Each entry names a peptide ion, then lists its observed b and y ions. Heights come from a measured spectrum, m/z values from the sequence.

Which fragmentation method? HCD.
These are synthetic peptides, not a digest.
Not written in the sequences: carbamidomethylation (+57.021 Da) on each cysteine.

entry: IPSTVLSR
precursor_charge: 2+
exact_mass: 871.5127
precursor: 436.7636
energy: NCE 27
mz_values: [211.144, 262.151, 375.235, 380.222, 474.303, 575.351, 662.383, 759.436]
intensity_values: [500, 200, 700, 10000, 600, 1200, 3000, 2100]
assignment: ["b2", "y2", "y3", "y7 2+", "y4", "y5", "y6", "y7"]

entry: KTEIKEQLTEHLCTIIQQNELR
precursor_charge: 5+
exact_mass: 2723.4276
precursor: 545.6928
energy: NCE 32
mz_values: [175.119, 180.100, 230.150, 266.148, 288.203, 330.177, 359.193, 417.246, 429.240, 446.574, 450.749, 472.277, 484.268, 485.782, 531.289, 536.306, 537.612, 571.294, 600.827, 608.989, 623.328, 659.347, 666.014, 669.357, 725.899, 787.406, 805.914, 856.438, 900.490, 912.980, 969.522]
intensity_values: [8814, 215, 323, 537, 8598, 430, 215, 5160, 323, 968, 215, 537, 1398, 430, 10000, 537, 4084, 5480, 323, 645, 323, 5480, 537, 2688, 1828, 968, 1075, 3441, 323, 2688, 645]
assignment: ["y1", "b3 2+", "b2", "y4 2+", "y2", "y5 2+", "b3", "y3", "b7 2+", "b11 3+", "y7 2+", "b4", "b12 3+", "b8 2+", "y4", "b9 2+", "b13 3+", "b14 3+", "b10 2+", "b15 3+", "y15 3+", "y5", "y16 3+", "b11 2+", "b12 2+", "y6", "b13 2+", "b14 2+", "y7", "b15 2+", "b16 2+"]

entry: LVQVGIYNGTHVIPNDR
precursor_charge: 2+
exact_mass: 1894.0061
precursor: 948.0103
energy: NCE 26
mz_values: [175.119, 213.160, 341.218, 440.287, 497.308, 501.242, 610.392, 614.326, 643.318, 713.394, 728.371, 777.905, 841.934, 850.453, 1008.522, 1122.565, 1182.627, 1281.695, 1285.628, 1394.779, 1398.712, 1455.734, 1554.802]
intensity_values: [883, 588, 2646, 294, 883, 10000, 588, 2942, 588, 883, 1177, 1471, 2059, 1177, 1177, 1177, 883, 1765, 2646, 4707, 294, 2942, 883]
assignment: ["y1", "b2", "b3", "b4", "b5", "y4", "b6", "y5", "y11 2+", "y6", "y13 2+", "y14 2+", "y15 2+", "y7", "y9", "y10", "b11", "b12", "y11", "b13", "y12", "y13", "y14"]

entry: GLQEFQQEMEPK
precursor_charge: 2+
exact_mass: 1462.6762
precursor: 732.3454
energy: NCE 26
mz_values: [147.113, 171.113, 244.166, 299.171, 373.208, 428.214, 504.249, 518.742, 575.282, 633.291, 647.293, 703.341, 761.350, 831.400, 889.408, 960.442, 1036.477, 1091.483, 1165.519, 1220.525, 1293.578]
intensity_values: [400, 2500, 10000, 3701, 2300, 2500, 1700, 700, 1500, 2600, 3301, 600, 4299, 500, 6001, 800, 8799, 900, 9199, 1200, 1100]
assignment: ["y1", "b2", "y2", "b3", "y3", "b4", "y4", "y8 2+", "b5", "y5", "y10 2+", "b6", "y6", "b7", "y7", "b8", "y8", "b9", "y9", "b10", "y10"]

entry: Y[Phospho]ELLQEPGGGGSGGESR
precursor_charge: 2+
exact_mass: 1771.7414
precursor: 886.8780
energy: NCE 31
mz_values: [175.119, 262.151, 373.080, 459.207, 486.164, 505.237, 592.269, 599.248, 649.290, 706.311, 727.306, 763.333, 820.354, 856.349, 917.407, 1046.450, 1174.508, 1287.592, 1400.676]
intensity_values: [100, 400, 3301, 600, 2500, 200, 200, 600, 300, 300, 400, 300, 500, 500, 10000, 3000, 1899, 600, 100]
assignment: ["y1", "y2", "b2", "y11 2+", "b3", "y5", "y6", "b4", "y7", "y8", "b5", "y9", "y10", "b6", "y11", "y12", "y13", "y14", "y15"]

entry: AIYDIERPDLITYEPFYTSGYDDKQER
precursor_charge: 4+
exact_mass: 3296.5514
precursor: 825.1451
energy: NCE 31
mz_values: [175.119, 185.128, 304.162, 348.192, 395.688, 432.220, 463.219, 477.220, 505.731, 535.911, 549.247, 560.315, 675.342, 681.302, 754.836, 790.369, 803.363, 861.446, 867.884, 908.093, 949.416, 953.432, 984.130, 999.939, 1010.454, 1038.484, 1073.526, 1097.486, 1186.610, 1198.533, 1299.694, 1361.597, 1400.742, 1605.718]
intensity_values: [1200, 4299, 500, 300, 100, 600, 1100, 200, 700, 1000, 1801, 2600, 2200, 2900, 1500, 1700, 10000, 800, 800, 200, 800, 1300, 200, 1100, 3201, 1200, 1801, 4900, 2100, 6001, 800, 3000, 600, 1801]
assignment: ["y1", "b2", "y2", "b3", "y6 2+", "y3", "b4", "y7 2+", "y8 2+", "y13 3+", "y9 2+", "y4", "y5", "y11 2+", "y12 2+", "y6", "y13 2+", "b7", "y14 2+", "y22 3+", "y15 2+", "y7", "y24 3+", "y16 2+", "y8", "y25 3+", "b9", "y9", "b10", "y10", "b11", "y11", "b12", "y13"]

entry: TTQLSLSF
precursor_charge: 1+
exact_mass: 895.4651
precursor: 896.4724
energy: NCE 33
mz_values: [203.103, 253.118, 331.161, 366.202, 444.245, 531.277, 644.361, 731.393]
intensity_values: [1500, 3000, 10000, 875, 5000, 3625, 1625, 625]
assignment: ["b2", "y2", "b3", "y3", "b4", "b5", "b6", "b7"]